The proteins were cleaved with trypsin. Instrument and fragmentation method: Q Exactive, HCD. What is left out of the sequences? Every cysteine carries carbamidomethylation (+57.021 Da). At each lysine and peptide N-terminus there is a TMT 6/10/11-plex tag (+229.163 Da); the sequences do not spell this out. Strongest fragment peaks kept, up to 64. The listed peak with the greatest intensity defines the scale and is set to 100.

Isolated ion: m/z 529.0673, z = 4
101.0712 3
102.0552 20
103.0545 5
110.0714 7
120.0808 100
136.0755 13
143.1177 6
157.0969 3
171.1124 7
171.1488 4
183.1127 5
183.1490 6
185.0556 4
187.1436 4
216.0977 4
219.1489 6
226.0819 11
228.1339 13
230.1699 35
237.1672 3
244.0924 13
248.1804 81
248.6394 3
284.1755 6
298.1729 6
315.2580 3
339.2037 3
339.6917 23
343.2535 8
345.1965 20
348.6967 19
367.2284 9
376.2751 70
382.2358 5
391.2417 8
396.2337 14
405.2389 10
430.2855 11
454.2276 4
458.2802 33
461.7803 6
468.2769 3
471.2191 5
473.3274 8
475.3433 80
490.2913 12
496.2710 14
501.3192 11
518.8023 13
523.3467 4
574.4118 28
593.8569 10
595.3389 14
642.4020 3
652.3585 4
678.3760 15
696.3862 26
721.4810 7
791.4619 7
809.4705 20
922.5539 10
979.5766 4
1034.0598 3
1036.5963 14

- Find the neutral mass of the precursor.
  2112.240 Da, which is the difference m/z − 1.00728 multiplied by 4.

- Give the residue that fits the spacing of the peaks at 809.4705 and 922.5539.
  The separation is 113.0834, consistent with leucine or isoleucine (L/I) at residue mass 113.0841.

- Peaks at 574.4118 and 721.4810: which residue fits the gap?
  The match is phenylalanine (F): gap 147.0692, residue mass 147.0684.

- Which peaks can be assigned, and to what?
  102.06 -> imm. E, 110.07 -> imm. H, 120.08 -> imm. F, 143.12 -> int(LG-CO), 171.11 -> int(LG), 216.10 -> int(NE-CO), 226.08 -> int(NE-H2O), 228.13 -> int(LN), 230.17 -> whole tag, 244.09 -> int(NE), 248.64 -> b_2²⁺, 298.17 -> b_3²⁺, 339.69 -> b_4-H2O²⁺, 348.70 -> b_4²⁺, 367.23 -> b_1, 376.28 -> y_1, 396.23 -> b_5-H2O²⁺, 405.24 -> b_5²⁺, 461.78 -> b_6²⁺, 468.28 -> a_2, 475.34 -> y_2, 490.29 -> b_7²⁺, 496.27 -> b_2, 518.80 -> b_8²⁺, 574.41 -> y_3, 595.34 -> b_3, 678.38 -> b_4-H2O, 696.39 -> b_4, 721.48 -> y_4, 791.46 -> b_5-H2O, 809.47 -> b_5, 922.55 -> b_6, 979.58 -> b_7, 1036.60 -> b_8

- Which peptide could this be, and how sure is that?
  1. HEVTILGGLNEFVVK	99%

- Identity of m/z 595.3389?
  The signal at m/z 595.3389 is annotated b_3: the first 3 residues (HEV), charge 1+.

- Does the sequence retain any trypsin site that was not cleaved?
  It has none.